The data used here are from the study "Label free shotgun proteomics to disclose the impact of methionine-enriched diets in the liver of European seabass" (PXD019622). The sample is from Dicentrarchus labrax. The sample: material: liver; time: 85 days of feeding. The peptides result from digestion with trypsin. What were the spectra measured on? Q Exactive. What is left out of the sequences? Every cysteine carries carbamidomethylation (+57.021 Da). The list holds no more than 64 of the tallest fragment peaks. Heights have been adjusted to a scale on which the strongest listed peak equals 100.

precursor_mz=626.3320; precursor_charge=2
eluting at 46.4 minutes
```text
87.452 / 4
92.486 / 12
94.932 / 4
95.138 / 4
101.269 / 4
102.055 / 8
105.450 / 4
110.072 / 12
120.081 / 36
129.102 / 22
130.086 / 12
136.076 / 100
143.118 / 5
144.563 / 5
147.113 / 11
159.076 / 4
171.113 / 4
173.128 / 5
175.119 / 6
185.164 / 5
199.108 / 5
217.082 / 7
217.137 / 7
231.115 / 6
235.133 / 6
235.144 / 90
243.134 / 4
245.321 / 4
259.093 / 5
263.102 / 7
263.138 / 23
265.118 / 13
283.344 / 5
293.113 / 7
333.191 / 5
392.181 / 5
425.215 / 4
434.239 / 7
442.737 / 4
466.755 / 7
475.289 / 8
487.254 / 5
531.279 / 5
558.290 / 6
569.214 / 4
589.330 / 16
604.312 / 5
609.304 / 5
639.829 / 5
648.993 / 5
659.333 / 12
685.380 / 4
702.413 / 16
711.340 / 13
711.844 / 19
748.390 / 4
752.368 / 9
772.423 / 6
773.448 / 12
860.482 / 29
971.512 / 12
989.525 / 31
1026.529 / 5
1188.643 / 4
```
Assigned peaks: 147.113 y1 +K, 475.289 y4 +NTL, 589.330 y5 +N, 702.413 y6 +I, 773.448 y7 +A, 860.482 y8 +S, 989.525 y9 +E, 263.138 b2 +VY, 392.181 b3 +E, 129.102 y1-18, 130.086 y1-17, 685.380 y6-17, 971.512 y9-18, 235.144 a2, 159.076 int(SA), 217.082 int(ES), 265.118 int(YE-28), 293.113 int(YE), 102.055 immonium E, 136.076 immonium Y
ID: VYESAINNTLK (99%)
Molecular formula: C55H90N14O19 | Intensity explained: 59% | Cleavages seen: 7 of 10 | Protein match: Cytochrome P450, family 20, subfamily A, polypeptide 1 (LOC127378669, A0A8C4DV92) | Residues: 127-137 | Residues the ladder does not order: V1-Y2, N8-L10
Apparently also in the isolation window: FDSELTAGEGPK/2 at m/z 625.80, with 263.102 b2, 487.254 y5, 558.290 y6, 659.333 y7, 772.423 y8